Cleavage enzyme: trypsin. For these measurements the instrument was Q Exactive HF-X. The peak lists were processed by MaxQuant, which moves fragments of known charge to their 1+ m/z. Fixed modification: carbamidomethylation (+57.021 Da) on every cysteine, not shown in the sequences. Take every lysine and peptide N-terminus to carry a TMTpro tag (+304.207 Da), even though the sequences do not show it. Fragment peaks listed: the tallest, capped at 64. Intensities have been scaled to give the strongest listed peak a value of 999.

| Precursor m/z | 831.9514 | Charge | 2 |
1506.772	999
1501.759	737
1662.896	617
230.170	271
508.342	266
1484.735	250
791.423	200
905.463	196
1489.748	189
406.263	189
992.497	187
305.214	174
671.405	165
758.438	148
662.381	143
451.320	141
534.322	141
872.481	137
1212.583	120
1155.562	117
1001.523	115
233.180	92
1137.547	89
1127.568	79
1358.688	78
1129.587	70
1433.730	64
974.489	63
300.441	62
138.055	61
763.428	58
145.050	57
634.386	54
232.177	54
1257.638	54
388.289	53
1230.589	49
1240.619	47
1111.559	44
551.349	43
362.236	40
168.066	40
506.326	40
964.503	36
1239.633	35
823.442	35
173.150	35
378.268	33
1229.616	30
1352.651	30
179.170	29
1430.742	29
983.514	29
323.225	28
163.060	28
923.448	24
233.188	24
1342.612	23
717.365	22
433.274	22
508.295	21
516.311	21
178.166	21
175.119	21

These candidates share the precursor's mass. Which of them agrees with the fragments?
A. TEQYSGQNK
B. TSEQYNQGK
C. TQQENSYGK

Choose C, TQQENSYGK.

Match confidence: 0.99
Interpreted peaks:
- 305.214: cleaved tag
- 378.268: a1
- 406.263: b1
- 451.320: y1
- 506.326: a2
- 508.342: y2
- 516.311: b2-H2O
- 534.322: b2
- 634.386: a3
- 662.381: b3
- 671.405: y3
- 758.438: y4
- 763.428: a4
- 791.423: b4
- 823.442: prec-NH3++
- 872.481: y5
- 905.463: b5
- 964.503: a6
- 974.489: b6-H2O
- 983.514: y6-H2O
- 992.497: b6
- 1001.523: y6
- 1127.568: a7
- 1129.587: y7
- 1137.547: b7-H2O
- 1155.562: b7
- 1212.583: b8
- 1239.633: y8-H2O
- 1240.619: y8-NH3
- 1257.638: y8
- 1662.896: prec